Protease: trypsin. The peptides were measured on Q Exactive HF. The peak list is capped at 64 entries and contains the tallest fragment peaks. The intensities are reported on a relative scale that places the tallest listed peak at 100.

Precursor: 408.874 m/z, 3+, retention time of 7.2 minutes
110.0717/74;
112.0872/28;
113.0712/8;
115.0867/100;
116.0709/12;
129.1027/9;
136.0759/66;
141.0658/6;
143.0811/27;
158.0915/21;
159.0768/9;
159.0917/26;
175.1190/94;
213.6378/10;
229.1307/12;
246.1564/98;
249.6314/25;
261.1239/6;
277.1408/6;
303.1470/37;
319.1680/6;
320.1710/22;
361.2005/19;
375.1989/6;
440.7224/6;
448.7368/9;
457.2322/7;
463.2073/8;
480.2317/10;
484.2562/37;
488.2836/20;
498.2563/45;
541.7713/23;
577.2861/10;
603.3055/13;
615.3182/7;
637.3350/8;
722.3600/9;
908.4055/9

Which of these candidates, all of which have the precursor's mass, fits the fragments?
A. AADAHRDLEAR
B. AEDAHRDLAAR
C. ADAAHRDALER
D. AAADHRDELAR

A, i.e. AADAHRDLEAR. Tally of matched b and y ions: 10 for A, 4 for B, 6 for C and 8 for D.

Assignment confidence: high
Matched peaks:
| m/z | ion |
|---|---|
| 175.1190 | y1 |
| 246.1564 | y2 |
| 375.1989 | y3 |
| 488.2836 | y4 |
| 603.3055 | y5 |
| 448.7368 | y7^2+ |
| 484.2562 | y8^2+ |
| 541.7713 | y9^2+ |
| 577.2861 | y10^2+ |
| 143.0811 | b2 |
| 158.0915 | y1-NH3 |
| 229.1307 | y2-NH3 |
| 303.1470 | b6-NH3^2+ |
| 115.0867 | a2 |
| 480.2317 | int DAHR |
| 110.0717 | imm. H |
| 112.0872 | imm. R-NH3 |